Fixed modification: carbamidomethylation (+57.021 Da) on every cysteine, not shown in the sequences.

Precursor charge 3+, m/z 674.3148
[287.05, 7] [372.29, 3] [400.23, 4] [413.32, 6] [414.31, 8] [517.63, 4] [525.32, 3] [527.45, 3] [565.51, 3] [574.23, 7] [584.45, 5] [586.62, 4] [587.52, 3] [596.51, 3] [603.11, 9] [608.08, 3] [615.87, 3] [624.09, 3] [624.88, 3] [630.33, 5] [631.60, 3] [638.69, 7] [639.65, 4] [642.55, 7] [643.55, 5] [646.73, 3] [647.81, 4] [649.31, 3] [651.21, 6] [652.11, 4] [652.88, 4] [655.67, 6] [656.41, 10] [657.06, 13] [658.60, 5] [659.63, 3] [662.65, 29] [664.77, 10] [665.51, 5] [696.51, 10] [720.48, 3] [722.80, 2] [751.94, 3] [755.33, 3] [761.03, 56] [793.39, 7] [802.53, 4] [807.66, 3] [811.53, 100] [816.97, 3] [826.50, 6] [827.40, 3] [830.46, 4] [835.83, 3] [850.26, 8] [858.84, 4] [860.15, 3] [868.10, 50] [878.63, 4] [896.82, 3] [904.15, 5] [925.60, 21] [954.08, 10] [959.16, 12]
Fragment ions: 287.05 b3 | 400.23 b4 | 696.51 y12++ | 720.48 y6 | 761.03 y13++ | 811.53 y14++ | 868.10 y15++ | 925.60 y16++ | 954.08 y17++
Top candidate: NGDITEDELRASTEDVQ[Deamidated]K (0.90)
Chemical formula: C81H133N23O37; Theoretical neutral mass: 2019.9233 Da; Error: -0.3 ppm; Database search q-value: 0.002; Organism: Bacillus subtilis; Neutral mass: 2019.923 Da

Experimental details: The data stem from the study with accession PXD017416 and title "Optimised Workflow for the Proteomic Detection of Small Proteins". The sample material stems from Bacillus subtilis subsp. subtilis str. 168. Protease: trypsin. Method used for fragmentation: CID. MS2 resolution: low (0.5 m/z tolerance).